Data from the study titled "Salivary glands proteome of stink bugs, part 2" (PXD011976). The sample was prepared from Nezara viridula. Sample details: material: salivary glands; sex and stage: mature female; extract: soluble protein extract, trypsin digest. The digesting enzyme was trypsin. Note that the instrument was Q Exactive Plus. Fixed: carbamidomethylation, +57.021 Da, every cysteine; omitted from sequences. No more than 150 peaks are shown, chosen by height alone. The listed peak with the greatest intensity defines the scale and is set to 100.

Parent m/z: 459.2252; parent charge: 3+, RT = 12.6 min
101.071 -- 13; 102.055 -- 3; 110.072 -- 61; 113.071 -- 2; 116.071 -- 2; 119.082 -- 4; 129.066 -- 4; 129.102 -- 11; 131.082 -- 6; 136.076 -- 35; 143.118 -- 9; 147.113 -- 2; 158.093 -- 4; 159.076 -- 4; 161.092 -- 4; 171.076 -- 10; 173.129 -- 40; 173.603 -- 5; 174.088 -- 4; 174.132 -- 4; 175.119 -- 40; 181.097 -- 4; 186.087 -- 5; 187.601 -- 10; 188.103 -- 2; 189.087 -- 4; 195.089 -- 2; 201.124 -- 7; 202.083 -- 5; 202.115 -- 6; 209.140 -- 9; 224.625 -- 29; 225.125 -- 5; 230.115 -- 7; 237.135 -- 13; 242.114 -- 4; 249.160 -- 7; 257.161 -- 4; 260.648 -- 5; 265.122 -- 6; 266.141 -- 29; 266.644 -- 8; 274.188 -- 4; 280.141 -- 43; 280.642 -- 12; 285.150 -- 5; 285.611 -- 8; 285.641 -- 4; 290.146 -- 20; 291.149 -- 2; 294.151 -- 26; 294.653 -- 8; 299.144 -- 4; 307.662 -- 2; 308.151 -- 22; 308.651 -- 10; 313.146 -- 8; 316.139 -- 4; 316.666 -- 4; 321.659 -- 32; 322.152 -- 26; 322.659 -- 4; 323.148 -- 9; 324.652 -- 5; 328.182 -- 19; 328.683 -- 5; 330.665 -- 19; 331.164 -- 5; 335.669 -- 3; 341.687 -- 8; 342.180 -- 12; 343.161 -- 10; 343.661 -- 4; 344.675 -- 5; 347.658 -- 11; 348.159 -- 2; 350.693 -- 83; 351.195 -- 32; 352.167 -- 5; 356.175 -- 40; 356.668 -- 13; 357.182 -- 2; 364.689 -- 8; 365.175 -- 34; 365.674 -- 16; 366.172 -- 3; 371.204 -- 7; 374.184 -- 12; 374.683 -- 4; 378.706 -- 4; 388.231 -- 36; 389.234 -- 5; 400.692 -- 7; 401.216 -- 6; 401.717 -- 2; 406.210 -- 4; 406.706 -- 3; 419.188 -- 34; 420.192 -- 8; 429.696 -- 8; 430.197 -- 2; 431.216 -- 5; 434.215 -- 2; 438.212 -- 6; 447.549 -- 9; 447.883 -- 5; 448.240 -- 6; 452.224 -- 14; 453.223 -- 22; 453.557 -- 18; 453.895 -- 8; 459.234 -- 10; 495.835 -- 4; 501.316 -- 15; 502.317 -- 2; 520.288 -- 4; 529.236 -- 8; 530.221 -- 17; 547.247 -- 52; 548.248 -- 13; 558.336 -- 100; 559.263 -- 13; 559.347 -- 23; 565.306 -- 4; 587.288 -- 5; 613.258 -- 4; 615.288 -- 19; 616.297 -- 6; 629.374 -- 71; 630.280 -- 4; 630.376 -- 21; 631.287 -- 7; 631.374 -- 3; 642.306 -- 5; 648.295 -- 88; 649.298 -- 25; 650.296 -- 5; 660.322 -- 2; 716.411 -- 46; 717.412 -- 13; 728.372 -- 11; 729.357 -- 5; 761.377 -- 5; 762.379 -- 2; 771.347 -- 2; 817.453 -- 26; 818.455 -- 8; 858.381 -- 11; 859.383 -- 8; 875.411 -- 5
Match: HKGEYLTQEDR 0.99
Mods: none
Elemental formula: C58H90N18O21
Share of listed intensity explained: 33%
Cleavages seen: 7 of 10
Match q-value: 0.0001
Protein match: Neurexin-4 (NEZAVI_LOCUS11836, A0A9P0HK71)
Location: 1227-1237
Taxon: Nezara viridula
Neutral mass: 1374.654 Da
Residues whose order the peaks leave open: H1-E4
Peak identities: 101.07 imm(Q); 102.06 imm(E); 110.07 imm(H); 136.08 imm(Y); 158.09 y1-NH3; 175.12 y1; 265.12 y4-H2O++; 290.15 y2; 291.15 y2 M+1; 299.14 b5-H2O++; 308.15 b5++; 308.65 b5++ M+1; 316.14 y5-NH3++; 324.65 y5++; 356.18 b6-NH3++; 364.69 b6++; 406.21 b7-H2O++; 419.19 y3; 420.19 y3 M+1; 434.22 b4-H2O; 452.22 b4; 453.22 prec-H2O+++; 453.56 prec-H2O+++ M+1; 453.90 prec-H2O+++ M+2; 529.24 y4-H2O; 530.22 y4-NH3; 547.25 y4; 548.25 y4 M+1; 615.29 b5; 616.30 b5 M+1; 630.28 y5-H2O; 648.30 y5; 649.30 y5 M+1; 650.30 y5 M+2; 728.37 b6; 761.38 y6; 762.38 y6 M+1
Likely interfering peptide: HVHGQTSAGINVR, charge 3, m/z 459.24; its peaks: 237.14 b2; 274.19 y2; 388.23 y3; 431.22 b4; 501.32 y4; 558.34 y5; 629.37 y6; 660.32 b6; 817.45 y8; 875.41 b9